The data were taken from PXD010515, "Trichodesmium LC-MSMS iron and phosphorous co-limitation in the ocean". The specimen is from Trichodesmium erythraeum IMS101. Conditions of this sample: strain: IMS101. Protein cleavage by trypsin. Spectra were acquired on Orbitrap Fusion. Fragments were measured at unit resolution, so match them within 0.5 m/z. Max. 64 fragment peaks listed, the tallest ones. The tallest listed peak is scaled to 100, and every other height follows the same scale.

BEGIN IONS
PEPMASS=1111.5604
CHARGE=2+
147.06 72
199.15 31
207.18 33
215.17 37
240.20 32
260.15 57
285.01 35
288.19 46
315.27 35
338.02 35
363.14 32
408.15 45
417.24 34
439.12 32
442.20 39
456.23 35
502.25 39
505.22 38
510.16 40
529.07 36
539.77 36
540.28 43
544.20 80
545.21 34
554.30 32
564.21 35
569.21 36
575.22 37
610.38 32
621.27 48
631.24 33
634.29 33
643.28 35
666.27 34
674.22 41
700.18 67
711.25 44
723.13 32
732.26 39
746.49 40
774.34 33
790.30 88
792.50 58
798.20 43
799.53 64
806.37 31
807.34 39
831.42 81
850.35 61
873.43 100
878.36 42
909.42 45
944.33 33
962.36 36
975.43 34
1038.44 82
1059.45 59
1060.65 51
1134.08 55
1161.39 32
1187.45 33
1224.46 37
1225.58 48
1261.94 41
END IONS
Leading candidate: KQISSFVFTGEFGQTASFIQ
Confidence in the match: good, 90%
Mods: none
Elemental formula: C103H152N24O31
Calculated mass: 2221.1055 Da
Mass error: +0.3 ppm
Cleavages seen: 7 of 19
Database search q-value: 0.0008
Protein's organism: Trichodesmium erythraeum
Precursor neutral mass: 2221.106 Da
Stretches of unproven order: K1-S5, F6-V7, F8-T9, G10-E11, F12-Q14, T15-F18
What each peak is: 147.06 (y1 +Q); 260.15 (y2 +I); 666.27 (y6); 544.20 (b5); 790.30 (b7 +FV); 1038.44 (b9 +FT); 1224.46 (b11 +GE); 545.21 (b5 isotope)